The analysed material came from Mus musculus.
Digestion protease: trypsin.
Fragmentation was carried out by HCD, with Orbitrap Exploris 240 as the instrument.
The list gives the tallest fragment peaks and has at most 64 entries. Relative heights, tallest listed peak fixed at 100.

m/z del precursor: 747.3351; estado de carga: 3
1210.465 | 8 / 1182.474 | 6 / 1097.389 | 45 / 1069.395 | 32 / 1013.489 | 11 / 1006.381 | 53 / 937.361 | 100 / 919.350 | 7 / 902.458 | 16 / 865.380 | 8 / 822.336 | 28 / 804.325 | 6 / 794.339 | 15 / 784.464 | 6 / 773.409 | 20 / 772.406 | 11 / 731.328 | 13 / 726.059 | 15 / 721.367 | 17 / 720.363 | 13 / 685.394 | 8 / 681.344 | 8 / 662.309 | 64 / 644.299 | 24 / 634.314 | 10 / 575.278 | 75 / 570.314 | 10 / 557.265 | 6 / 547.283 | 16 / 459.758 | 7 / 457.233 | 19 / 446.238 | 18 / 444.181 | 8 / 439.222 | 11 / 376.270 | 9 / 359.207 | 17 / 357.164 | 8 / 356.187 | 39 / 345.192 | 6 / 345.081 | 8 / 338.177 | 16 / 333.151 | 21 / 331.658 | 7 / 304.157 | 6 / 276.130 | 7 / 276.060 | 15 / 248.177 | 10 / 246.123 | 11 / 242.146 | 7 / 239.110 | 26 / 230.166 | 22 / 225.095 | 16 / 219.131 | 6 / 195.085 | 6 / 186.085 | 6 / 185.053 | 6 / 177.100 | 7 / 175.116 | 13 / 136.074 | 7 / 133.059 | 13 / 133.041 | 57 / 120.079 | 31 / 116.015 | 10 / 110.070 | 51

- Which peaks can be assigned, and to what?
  [(219.131, "y2 +SL"), (356.187, "y3 +H"), (457.233, "y4 +T"), (570.314, "y5 +L"), (902.458, "y8 +GFQ"), (359.207, "b1 +[TMT6plex]-E"), (446.238, "b2 +S"), (575.278, "b3 +E"), (662.309, "b4 +S"), (822.336, "b5 +C[Carbamidomethyl]"), (937.361, "b6 +D"), (1097.389, "b7 +C[Carbamidomethyl]"), (1210.465, "b8 +L"), (338.177, "y3-H2O"), (439.222, "y4-H2O"), (681.344, "y6-NH3"), (1013.489, "y9-NH3"), (557.265, "b3-H2O"), (644.299, "b4-H2O"), (804.325, "b5-H2O"), (919.350, "b6-H2O"), (547.283, "a3"), (634.314, "a4"), (794.339, "a5"), (1069.395, "a7"), (1182.474, "a8"), (186.085, "internal QG"), (225.095, "internal HS"), (239.110, "internal TH"), (242.146, "internal LQ"), (276.060, "internal C[Carbamidomethyl]D"), (276.130, "internal FQ"), (333.151, "internal QGF"), (110.070, "immonium H"), (120.079, "immonium F"), (133.041, "immonium C(cam)"), (230.166, "whole tag")]

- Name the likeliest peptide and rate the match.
  [TMT6plex]-ESESC[Carbamidomethyl]DC[Carbamidomethyl]LQGFQLTHSL (confidence 99%)